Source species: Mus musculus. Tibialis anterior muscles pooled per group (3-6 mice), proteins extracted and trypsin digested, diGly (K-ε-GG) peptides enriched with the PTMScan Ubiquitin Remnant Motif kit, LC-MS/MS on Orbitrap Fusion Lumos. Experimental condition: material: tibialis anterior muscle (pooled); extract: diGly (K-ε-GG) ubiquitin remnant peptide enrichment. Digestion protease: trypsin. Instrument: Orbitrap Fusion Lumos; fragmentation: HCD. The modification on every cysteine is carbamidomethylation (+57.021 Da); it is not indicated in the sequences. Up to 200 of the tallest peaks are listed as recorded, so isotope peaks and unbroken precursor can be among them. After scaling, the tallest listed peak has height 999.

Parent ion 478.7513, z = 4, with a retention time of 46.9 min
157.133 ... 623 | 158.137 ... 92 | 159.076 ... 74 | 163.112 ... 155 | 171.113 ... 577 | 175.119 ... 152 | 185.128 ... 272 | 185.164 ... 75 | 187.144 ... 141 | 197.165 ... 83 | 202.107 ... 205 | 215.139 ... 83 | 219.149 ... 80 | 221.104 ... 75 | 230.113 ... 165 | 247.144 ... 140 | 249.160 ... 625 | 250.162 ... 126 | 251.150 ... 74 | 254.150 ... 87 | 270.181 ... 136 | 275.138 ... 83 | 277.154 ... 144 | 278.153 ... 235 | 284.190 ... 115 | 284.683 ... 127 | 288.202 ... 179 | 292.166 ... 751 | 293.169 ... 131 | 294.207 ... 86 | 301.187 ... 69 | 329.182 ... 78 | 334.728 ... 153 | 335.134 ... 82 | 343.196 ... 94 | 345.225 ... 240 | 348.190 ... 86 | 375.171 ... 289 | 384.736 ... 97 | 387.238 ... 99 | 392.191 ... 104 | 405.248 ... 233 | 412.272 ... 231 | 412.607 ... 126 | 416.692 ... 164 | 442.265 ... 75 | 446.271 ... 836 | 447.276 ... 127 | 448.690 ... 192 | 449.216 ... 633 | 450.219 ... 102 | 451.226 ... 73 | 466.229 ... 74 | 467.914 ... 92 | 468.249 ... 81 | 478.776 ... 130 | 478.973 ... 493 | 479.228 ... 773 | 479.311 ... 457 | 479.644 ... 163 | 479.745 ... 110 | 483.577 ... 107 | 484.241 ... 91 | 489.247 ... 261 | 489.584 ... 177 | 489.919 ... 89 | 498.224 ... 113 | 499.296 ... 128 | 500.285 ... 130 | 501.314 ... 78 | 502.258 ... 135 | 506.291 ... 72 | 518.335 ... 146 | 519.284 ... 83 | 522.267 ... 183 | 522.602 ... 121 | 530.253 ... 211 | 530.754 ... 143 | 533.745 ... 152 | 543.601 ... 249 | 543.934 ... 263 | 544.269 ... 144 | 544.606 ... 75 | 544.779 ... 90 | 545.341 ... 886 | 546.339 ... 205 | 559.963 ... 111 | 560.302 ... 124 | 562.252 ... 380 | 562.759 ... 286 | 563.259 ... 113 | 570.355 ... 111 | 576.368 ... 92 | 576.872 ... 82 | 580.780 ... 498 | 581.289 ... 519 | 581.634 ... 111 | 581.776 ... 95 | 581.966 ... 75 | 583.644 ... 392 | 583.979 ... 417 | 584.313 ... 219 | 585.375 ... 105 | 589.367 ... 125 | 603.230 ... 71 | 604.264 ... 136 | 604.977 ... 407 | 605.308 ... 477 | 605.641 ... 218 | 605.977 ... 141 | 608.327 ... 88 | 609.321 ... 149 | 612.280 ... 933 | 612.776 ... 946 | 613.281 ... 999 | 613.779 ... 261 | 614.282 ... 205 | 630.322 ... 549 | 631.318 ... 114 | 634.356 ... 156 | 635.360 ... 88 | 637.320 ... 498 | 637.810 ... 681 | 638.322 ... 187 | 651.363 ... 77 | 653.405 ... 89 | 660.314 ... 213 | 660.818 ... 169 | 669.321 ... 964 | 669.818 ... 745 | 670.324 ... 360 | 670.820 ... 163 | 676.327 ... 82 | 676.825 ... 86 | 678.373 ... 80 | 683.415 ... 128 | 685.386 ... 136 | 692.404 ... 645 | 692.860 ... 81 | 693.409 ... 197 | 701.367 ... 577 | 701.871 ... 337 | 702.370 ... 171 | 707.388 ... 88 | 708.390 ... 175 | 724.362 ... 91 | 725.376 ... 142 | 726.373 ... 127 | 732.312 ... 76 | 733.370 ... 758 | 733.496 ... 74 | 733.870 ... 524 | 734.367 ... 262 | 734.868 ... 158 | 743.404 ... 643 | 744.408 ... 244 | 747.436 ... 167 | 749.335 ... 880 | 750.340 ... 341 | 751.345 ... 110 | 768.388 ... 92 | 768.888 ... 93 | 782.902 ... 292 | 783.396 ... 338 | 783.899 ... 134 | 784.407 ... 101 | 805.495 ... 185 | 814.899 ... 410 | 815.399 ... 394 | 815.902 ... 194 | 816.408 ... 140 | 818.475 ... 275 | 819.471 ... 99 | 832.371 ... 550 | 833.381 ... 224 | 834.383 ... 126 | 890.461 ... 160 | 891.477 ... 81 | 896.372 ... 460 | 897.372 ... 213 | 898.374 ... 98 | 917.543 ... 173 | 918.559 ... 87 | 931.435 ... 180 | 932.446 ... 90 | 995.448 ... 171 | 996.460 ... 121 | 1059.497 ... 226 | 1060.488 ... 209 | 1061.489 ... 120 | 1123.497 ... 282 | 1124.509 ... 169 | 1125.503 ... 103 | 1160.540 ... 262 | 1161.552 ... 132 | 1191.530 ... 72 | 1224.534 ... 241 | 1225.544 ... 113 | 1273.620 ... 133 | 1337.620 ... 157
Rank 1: VAIYKLTGAVM[+15.9949]HYGNMK, 99%
Mods: oxidation on M11
Elemental formula: C86H138N22O23S2
Monoisotopic mass: 1910.9747 Da
Error: +0.7 ppm
Matched intensity: 52%
Protein: Myosin-4 (Myh4, Q5SX39)
Species: Mus musculus
Measured neutral mass: 1910.976 Da
Labelled peaks: {"278.153": "y2 +MK", "392.191": "y3 +N", "449.216": "y4 +G", "612.280": "y5 +Y", "749.335": "y6 +H", "375.171": "y6(2+)", "896.372": "y7 +M[+15.9949]", "448.690": "y7(2+)", "995.448": "y8 +V", "498.224": "y8(2+)", "533.745": "y9(2+) +A", "1123.497": "y10 +G", "562.252": "y10(2+)", "1224.534": "y11 +T", "612.776": "y11(2+)", "1337.620": "y12 +L", "669.321": "y12(2+)", "733.370": "y13(2+) +K", "489.247": "y13(3+)", "814.899": "y14(2+) +Y", "543.601": "y14(3+)", "581.289": "y15(3+) +I", "604.977": "y16(3+) +A", "171.113": "b2 +VA", "917.543": "b9", "732.312": "y6-17", "832.371": "y7-64", "416.692": "y7-64(2+)", "466.229": "y8-64(2+)", "1059.497": "y10-64", "530.253": "y10-64(2+)", "580.780": "y11-64(2+)", "604.264": "y11-17(2+)", "637.320": "y12-64(2+)", "660.314": "y12-18(2+)", "701.367": "y13-64(2+)", "724.362": "y13-18(2+)", "782.902": "y14-64(2+)", "230.113": "int TGA", "329.182": "int TGAV", "335.134": "int YGN", "343.196": "int LTGA", "348.190": "int AIY", "405.248": "int IYK", "518.335": "int IYKL", "450.219": "y4 isotope", "489.584": "y13(3+) isotope", "489.919": "y13(3+) 2nd isotope", "530.754": "y10-64(2+) isotope", "543.934": "y14(3+) isotope", "544.269": "y14(3+) 2nd isotope", "544.606": "y14(3+) 3rd isotope", "562.759": "y10(2+) isotope", "563.259": "y10(2+) 2nd isotope", "605.308": "y16(3+) isotope", "605.641": "y16(3+) 2nd isotope", "605.977": "y16(3+) 3rd isotope", "613.281": "y11(2+) isotope", "613.779": "y11(2+) 2nd isotope", "614.282": "y11(2+) 3rd isotope", "660.818": "y12-18(2+) isotope", "669.818": "y12(2+) isotope", "670.324": "y12(2+) 2nd isotope", "670.820": "y12(2+) 3rd isotope", "701.871": "y13-64(2+) isotope", "702.370": "y13-64(2+) 2nd isotope", "733.870": "y13(2+) isotope", "734.367": "y13(2+) 2nd isotope", "734.868": "y13(2+) 3rd isotope", "750.340": "y6 isotope", "751.345": "y6 2nd isotope", "815.399": "y14(2+) isotope", "815.902": "y14(2+) 2nd isotope", "816.408": "y14(2+) 3rd isotope", "833.381": "y7-64 isotope", "834.383": "y7-64 2nd isotope", "897.372": "y7 isotope", "898.374": "y7 2nd isotope", "1124.509": "y10 isotope", "1125.503": "y10 2nd isotope", "1225.544": "y11 isotope"}